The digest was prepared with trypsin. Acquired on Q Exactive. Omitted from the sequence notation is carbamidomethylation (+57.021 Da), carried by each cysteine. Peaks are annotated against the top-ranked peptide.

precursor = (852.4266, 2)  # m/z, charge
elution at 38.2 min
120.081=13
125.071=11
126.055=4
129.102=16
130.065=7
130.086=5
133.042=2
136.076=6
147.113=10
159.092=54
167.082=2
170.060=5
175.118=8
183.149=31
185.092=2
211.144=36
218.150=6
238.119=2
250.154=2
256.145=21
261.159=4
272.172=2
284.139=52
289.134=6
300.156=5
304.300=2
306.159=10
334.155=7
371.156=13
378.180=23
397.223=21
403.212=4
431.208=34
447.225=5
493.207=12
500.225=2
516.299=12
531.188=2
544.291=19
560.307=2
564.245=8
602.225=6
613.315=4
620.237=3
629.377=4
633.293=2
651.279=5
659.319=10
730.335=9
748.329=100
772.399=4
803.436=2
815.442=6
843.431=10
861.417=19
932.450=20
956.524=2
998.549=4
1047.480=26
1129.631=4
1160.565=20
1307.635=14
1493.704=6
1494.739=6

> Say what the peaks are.
y1 = 147.113, y2 = 218.150, y3 = 378.180, y4 = 493.207, y5 = 564.245, y6 = 651.279, y7 = 748.329, y8 = 861.417, y8²⁺ = 431.208, y9 = 932.450, y10 = 1047.480, y11 = 1160.565, y12 = 1307.635, y13 = 1493.704, b2 = 211.144, b3 = 397.223, b4 = 544.291, b6 = 772.399, b7 = 843.431, b8 = 956.524, y1-H2O = 129.102, y1-NH3 = 130.086, a2 = 183.149, a4 = 516.299, a7 = 815.442, int PS-H2O = 167.082, int PS = 185.092, int PW-CO = 256.145, int FL = 261.159, int PW = 284.139, int LDA = 300.156, int WF-CO = 306.159, int WF = 334.155, int PSAD = 371.156, int FLDA = 447.225, int PSADC = 531.188, int PSADCA = 602.225, int PWFLD = 659.319, Imm-F = 120.081, Imm-C(cam) = 133.042, Imm-W = 159.092

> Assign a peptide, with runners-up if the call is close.
LPWFLDALPSADCAK
Estimated probability: 0.99

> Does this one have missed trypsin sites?
The peptide contains none.

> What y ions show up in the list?
y1, y2, y3, y4, y5, y6, y7, y8, y9, y10, y11, y12 and y13.

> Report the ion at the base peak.
The peak at m/z 748.329 is assigned to y7, which represents the last 7 residues (PSADCAK), charge 1+.

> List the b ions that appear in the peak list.
b2, b3, b4, b6, b7 and b8.